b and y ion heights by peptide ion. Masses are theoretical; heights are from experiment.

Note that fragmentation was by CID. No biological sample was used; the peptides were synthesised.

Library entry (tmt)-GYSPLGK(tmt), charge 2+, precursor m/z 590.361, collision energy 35
> 287.1917 19 <b1>
> 322.2206 1 <y4++>
> 376.2757 14 <y1>
> 433.2972 34 <y2>
> 450.2550 41 <b2>
> 537.2870 75 <b3>
> 546.3813 8 <y3>
> 634.3398 1 <b4>
> 643.4340 100 <y4>
> 730.4661 55 <y5>
> 747.4238 22 <b5>
> 804.4453 12 <b6>
> 893.5294 16 <y6>

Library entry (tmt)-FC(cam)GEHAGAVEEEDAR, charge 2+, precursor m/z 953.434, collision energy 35
> 361.1830 7 <y3>
> 377.2386 9 <b1>
> 490.2256 12 <y4>
> 494.7290 11 <b7++>
> 530.2476 5 <b8++>
> 537.2693 13 <b2>
> 579.7818 9 <b9++>
> 594.2907 15 <b3>
> 619.2682 44 <y5>
> 644.3031 5 <b10++>
> 656.7918 6 <y12++>
> 708.8244 8 <b11++>
> 723.3333 87 <b4>
> 748.3108 11 <y6>
> 765.3179 6 <y14++>
> 773.3457 4 <b12++>
> 830.8592 29 <b13++>
> 847.3792 19 <y7>
> 860.3922 51 <b5>
> 866.3777 19 <b14++>
> 918.4163 25 <y8>
> 931.4294 66 <b6>
> 975.4378 45 <y9>
> 988.4508 14 <b7>
> 1046.4749 44 <y10>
> 1059.4879 39 <b8>
> 1158.5564 36 <b9>
> 1183.5338 76 <y11>
> 1287.5990 38 <b10>
> 1312.5764 9 <y12>
> 1369.5979 18 <y13>
> 1416.6415 24 <b11>
> 1529.6285 15 <y14>
> 1545.6841 13 <b12>
> 1660.7111 100 <b13>
> 1731.7482 14 <b14>

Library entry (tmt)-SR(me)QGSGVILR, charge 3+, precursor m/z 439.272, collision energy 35
> 144.6051 1 <y2++>
> 175.1190 29 <y1>
> 201.1472 3 <y3++>
> 244.1631 10 <b2++>
> 250.6814 3 <y4++>
> 279.1921 1 <y5++>
> 288.2030 12 <y2>
> 308.1924 5 <b3++>
> 317.2022 8 <b1>
> 322.7081 3 <y6++>
> 336.7032 9 <b4++>
> 351.2189 7 <y7++>
> 380.2192 7 <b5++>
> 401.2871 39 <y3>
> 408.7299 38 <b6++>
> 415.2481 51 <y8++>
> 458.2641 53 <b7++>
> 487.3190 9 <b2>
> 500.3555 27 <y4>
> 514.8062 100 <b8++>
> 557.3770 23 <y5>
> 571.3481 83 <b9++>
> 615.3776 2 <b3>
> 644.4090 8 <y6>
> 672.3990 3 <b4>
> 701.4304 14 <y7>
> 816.4525 2 <b6>
> 829.4890 5 <y8>
> 915.5209 9 <b7>
> 1028.6050 5 <b8>

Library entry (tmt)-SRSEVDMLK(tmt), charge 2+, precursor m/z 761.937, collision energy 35
> 345.1926 6 <b4++>
> 376.2757 61 <y1>
> 473.3033 28 <b2>
> 482.2728 11 <y6++>
> 489.3598 17 <y2>
> 517.7606 17 <b7++>
> 525.7888 6 <y7++>
> 560.3354 11 <b3>
> 574.3026 17 <b8++>
> 603.8394 11 <y8++>
> 620.4003 100 <y3>
> 689.3780 39 <b4>
> 735.4272 28 <y4>
> 788.4464 6 <b5>
> 834.4957 17 <y5>
> 903.4733 100 <b6>
> 1034.5138 6 <b7>
> 1050.5703 22 <y7>
> 1147.5979 17 <b8>

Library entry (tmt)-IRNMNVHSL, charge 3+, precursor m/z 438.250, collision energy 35
> 132.1019 1 <y1>
> 219.1339 18 <y2>
> 250.1813 1 <b2++>
> 307.2028 3 <b3++>
> 343.2543 3 <b1>
> 350.6760 3 <y6++>
> 356.1928 20 <y3>
> 372.7230 7 <b4++>
> 407.6974 4 <y7++>
> 429.7445 15 <b5++>
> 479.2787 34 <b6++>
> 485.7480 1 <y8++>
> 547.8082 100 <b7++>
> 569.3042 5 <y5>
> 591.3242 28 <b8++>
> 957.5501 4 <b6>

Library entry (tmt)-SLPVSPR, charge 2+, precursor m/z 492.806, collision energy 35
> 175.1190 13 <y1>
> 229.6397 1 <y4++>
> 272.1717 15 <y2>
> 317.2022 37 <b1>
> 334.7081 1 <y6++>
> 359.2037 6 <y3>
> 430.2863 66 <b2>
> 458.2722 5 <y4>
> 527.3391 6 <b3>
> 555.3250 74 <y5>
> 626.4075 53 <b4>
> 668.4090 27 <y6>
> 713.4395 100 <b5>
> 810.4922 9 <b6>

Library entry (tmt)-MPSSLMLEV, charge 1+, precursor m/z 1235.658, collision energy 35
> 361.2107 5 <b1>
> 545.2955 4 <b3>
> 604.3375 3 <y5>
> 632.3275 12 <b4>
> 745.4116 31 <b5>
> 875.4543 25 <y8>
> 876.4521 64 <b6>
> 989.5361 67 <b7>
> 1118.5787 100 <b8>

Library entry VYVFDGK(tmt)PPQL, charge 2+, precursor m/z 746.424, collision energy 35
> 263.1390 4 <b2>
> 357.2133 5 <y3>
> 362.2074 5 <b3>
> 454.2660 100 <y4>
> 509.2758 3 <b4>
> 565.8240 11 <y8++>
> 568.3211 2 <b8++>
> 615.3582 53 <y9++>
> 616.8475 14 <b9++>
> 624.3028 10 <b5>
> 681.3243 40 <b6>
> 696.8899 2 <y10++>
> 811.5239 3 <y5>
> 868.5453 13 <y6>
> 983.5723 9 <y7>
> 1038.5822 99 <b7>
> 1130.6407 8 <y8>
> 1135.6349 2 <b8>
> 1229.7091 1 <y9>

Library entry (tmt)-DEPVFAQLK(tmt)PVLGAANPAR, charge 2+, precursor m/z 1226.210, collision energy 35
> 345.1971 4 <b1>
> 457.2518 1 <y4>
> 474.2397 17 <b2>
> 528.2889 2 <y5>
> 571.2925 6 <b3>
> 599.3260 2 <y6>
> 656.3475 12 <y7>
> 661.9089 3 <y11++>
> 670.3609 14 <b4>
> 718.4510 2 <y12++>
> 743.9371 4 <b9++>
> 769.4315 9 <y8>
> 782.4802 5 <y13++>
> 817.4293 24 <b5>
> 841.9977 2 <b11++>
> 868.4999 3 <y9>
> 888.4664 14 <b6>
> 891.5330 15 <y15++>
> 898.5397 3 <b12++>
> 927.0505 1 <b13++>
> 962.5690 2 <b14++>
> 965.5527 100 <y10>
> 989.5936 66 <y17++>
> 998.0876 2 <b15++>
> 1016.5250 22 <b7>
> 1054.1149 94 <y18++>
> 1055.1090 18 <b16++>
> 1103.6355 2 <b17++>
> 1129.6091 15 <b8>
> 1139.1541 7 <b18++>
> 1322.8105 33 <y11>
> 1435.8947 21 <y12>
> 1486.8669 43 <b9>
> 1563.9532 19 <y13>
> 1583.9198 1 <b10>
> 1634.9904 22 <y14>
> 1682.9882 5 <b11>
> 1782.0587 15 <y15>
> 1796.0723 5 <b12>
> 1853.0938 1 <b13>
> 1881.1272 2 <y16>
> 1924.1309 2 <b14>
> 1978.1799 21 <y17>
> 1995.1680 2 <b15>

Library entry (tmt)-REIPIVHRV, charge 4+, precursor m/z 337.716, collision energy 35
> 206.1268 9 <y3++>
> 255.6610 5 <y4++>
> 258.1606 4 <b2++>
> 274.1874 5 <y2>
> 312.2030 2 <y5++>
> 314.7026 37 <b3++>
> 358.8922 1 <b7+++>
> 360.7294 2 <y6++>
> 363.2290 16 <b4++>
> 411.2463 44 <y3>
> 417.2714 16 <y7++>
> 419.7710 100 <b5++>
> 469.3052 12 <b6++>
> 510.3147 12 <y4>

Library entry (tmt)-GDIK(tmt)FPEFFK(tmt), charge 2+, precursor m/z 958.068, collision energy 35
> 376.2757 12 <y1>
> 402.2186 18 <b2>
> 510.3181 1 <b5++>
> 515.3027 5 <b3>
> 523.3442 11 <y2>
> 623.3658 5 <b7++>
> 670.4125 25 <y3>
> 696.9000 5 <b8++>
> 700.9208 10 <y7++>
> 757.4628 100 <y8++>
> 770.4342 3 <b9++>
> 799.4551 4 <y4>
> 814.9763 5 <y9++>
> 872.5605 39 <b4>
> 896.5079 63 <y5>
> 1019.6290 31 <b5>
> 1043.5763 31 <y6>
> 1245.7244 16 <b7>
> 1392.7927 7 <b8>
> 1400.8342 7 <y7>
> 1513.9183 11 <y8>
> 1539.8612 6 <b9>
> 1628.9452 1 <y9>

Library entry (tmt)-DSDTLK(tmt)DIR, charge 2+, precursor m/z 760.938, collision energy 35
> 288.2030 76 <y2>
> 345.1971 6 <b1>
> 403.2299 1 <y3>
> 432.2292 2 <b2>
> 487.8134 10 <y6++>
> 547.2561 31 <b3>
> 588.8429 36 <y8++>
> 617.3400 12 <b7++>
> 648.3038 4 <b4>
> 673.8820 8 <b8++>
> 873.5719 2 <y5>
> 974.6196 24 <y6>
> 1089.6465 1 <y7>
> 1118.6458 4 <b6>
> 1176.6786 6 <y8>
> 1233.6727 100 <b7>
> 1346.7567 6 <b8>

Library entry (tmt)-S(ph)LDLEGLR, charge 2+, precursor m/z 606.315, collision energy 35
> 175.1190 7 <y1>
> 237.6372 1 <y4++>
> 288.2030 5 <y2>
> 294.1792 2 <y5++>
> 345.2245 39 <y3>
> 351.6927 3 <y6++>
> 397.1686 18 <b1>
> 408.2347 4 <y7++>
> 474.2671 19 <y4>
> 510.2526 6 <b2>
> 587.3511 100 <y5>
> 625.2796 47 <b3>
> 702.3781 15 <y6>
> 738.3636 22 <b4>
> 815.4622 33 <y7>
> 867.4062 22 <b5>
> 924.4277 6 <b6>
> 1037.5117 13 <b7>